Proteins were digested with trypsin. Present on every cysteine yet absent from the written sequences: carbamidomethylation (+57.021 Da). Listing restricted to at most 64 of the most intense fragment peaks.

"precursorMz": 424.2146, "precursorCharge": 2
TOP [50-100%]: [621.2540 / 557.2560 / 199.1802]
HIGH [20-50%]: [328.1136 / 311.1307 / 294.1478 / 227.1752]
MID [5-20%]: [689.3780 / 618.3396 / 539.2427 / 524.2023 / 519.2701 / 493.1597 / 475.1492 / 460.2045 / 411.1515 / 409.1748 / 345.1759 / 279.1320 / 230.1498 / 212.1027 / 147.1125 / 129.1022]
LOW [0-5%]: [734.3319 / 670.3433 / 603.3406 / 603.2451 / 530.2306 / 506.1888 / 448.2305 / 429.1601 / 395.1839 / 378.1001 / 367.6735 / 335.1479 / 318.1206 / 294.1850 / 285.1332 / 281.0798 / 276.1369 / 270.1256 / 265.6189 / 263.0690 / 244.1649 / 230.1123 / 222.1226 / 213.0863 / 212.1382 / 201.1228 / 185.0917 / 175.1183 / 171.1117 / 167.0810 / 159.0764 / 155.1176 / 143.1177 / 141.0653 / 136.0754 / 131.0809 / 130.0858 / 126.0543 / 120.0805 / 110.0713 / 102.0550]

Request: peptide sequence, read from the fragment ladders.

Precursor m/z 424.2146, charge 2+, neutral mass 846.415 Da.

y series, read from the C-terminus, beginning at water plus a proton (19.018):
y1 147.1125: +128.0947 = K
y2 294.1478: +147.0353 = M(+15.99)
y3 409.1748: +115.0270 = D
y4 524.2023: +115.0275 = D
y5 621.2540: +97.0517 = P
y6 734.3319: +113.0779 = L/I
Whole peptide (MH+) minus the last y ion: 113.09 = L/I

The matched sequence, LLPDDM[Oxidation]K, has a theoretical mass of 846.416 Da. Note that the steps do not separate L from I.

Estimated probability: 0.99
Peaks accounted for:
- 147.1125: y1
- 294.1478: y2
- 409.1748: y3
- 524.2023: y4
- 621.2540: y5
- 311.1307: y5++
- 734.3319: y6
- 367.6735: y6++
- 227.1752: b2
- 129.1022: y1-H2O
- 130.0858: y1-NH3
- 230.1498: y2-CH4SO
- 276.1369: y2-H2O
- 345.1759: y3-CH4SO
- 460.2045: y4-CH4SO
- 506.1888: y4-H2O
- 557.2560: y5-CH4SO
- 603.2451: y5-H2O
- 279.1320: y5-CH4SO++
- 670.3433: y6-CH4SO
- 199.1802: a2
- 185.0917: internal PD-CO
- 213.0863: internal PD
- 263.0690: internal DM[Oxidation]
- 328.1136: internal PDD
- 475.1492: internal PDDM[Oxidation]